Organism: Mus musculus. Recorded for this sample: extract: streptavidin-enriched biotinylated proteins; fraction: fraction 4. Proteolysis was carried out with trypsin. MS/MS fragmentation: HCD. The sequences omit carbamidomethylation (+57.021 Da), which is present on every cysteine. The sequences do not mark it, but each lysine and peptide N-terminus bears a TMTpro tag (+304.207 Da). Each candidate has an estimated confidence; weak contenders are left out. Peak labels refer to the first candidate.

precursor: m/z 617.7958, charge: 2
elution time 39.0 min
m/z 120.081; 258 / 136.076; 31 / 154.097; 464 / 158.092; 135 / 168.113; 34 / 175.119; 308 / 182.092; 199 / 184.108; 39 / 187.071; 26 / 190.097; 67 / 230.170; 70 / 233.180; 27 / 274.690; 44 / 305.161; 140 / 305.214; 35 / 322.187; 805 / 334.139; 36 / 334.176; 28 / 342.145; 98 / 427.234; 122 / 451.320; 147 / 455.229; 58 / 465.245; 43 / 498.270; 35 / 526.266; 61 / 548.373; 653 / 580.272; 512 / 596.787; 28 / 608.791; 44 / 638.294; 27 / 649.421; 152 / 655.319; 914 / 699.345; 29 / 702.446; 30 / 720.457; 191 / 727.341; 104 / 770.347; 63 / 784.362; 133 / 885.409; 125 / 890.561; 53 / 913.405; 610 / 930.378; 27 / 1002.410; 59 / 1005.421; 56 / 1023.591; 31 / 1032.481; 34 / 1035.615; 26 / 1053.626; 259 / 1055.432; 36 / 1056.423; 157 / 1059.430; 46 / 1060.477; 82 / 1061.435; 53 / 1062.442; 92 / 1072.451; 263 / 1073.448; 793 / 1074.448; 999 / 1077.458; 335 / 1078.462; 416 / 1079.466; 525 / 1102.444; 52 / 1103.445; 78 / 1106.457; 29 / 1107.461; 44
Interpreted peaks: y(1) +R (175.119) | y(2) +F (322.187) | y(5) +FGE (655.319) | y(6) +D (770.347) | b(1) +C (465.245) | b(2) +D (580.272) | b(3) +F (727.341) | b(4) +G (784.362) | b(5) +E (913.405) | b(6) +F (1060.477) | y(1)-NH3 (158.092) | y(2)-NH3 (305.161) | y(5)-NH3 (638.294) | a(3) (699.345) | a(5) (885.409) | a(6) (1032.481) | precursor-H2O^2 (608.791) | int. FGE (334.139) | immonium F (120.081) | tag ion (305.214)
Peptide: CDFGEFR
Posterior probability: 99%
Error: -0.2 ppm; Bonds covered: 6 of 6; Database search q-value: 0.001; Stretches of unproven order: none